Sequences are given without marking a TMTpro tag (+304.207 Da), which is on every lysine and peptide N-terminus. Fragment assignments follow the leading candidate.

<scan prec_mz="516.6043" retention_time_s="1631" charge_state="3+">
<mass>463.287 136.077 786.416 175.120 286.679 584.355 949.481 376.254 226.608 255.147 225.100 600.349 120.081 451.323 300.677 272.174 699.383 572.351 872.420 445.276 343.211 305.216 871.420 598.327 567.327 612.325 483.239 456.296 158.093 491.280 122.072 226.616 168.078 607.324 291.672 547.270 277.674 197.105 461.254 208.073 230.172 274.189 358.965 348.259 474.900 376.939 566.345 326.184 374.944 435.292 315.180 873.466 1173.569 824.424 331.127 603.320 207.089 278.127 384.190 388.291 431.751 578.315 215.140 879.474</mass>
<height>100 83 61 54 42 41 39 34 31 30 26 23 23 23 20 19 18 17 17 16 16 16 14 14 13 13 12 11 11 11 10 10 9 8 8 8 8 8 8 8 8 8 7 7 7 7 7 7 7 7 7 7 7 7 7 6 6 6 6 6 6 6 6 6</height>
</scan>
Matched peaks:
* 120.081 = imm(F)
* 158.093 = y1-NH3
* 175.120 = y1
* 274.189 = y2
* 305.216 = cleaved tag
* 348.259 = a1
* 376.254 = b1
* 463.287 = a2
* 491.280 = b2
* 578.315 = b3
* 949.481 = b6
Candidates:
1) ADSFSHNNPVR, 0.70
Measured neutral mass: 1546.791 Da

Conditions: Origin (species): Mus musculus. The protease used was trypsin. Spectra were recorded on Orbitrap Exploris 480 using HCD fragmentation.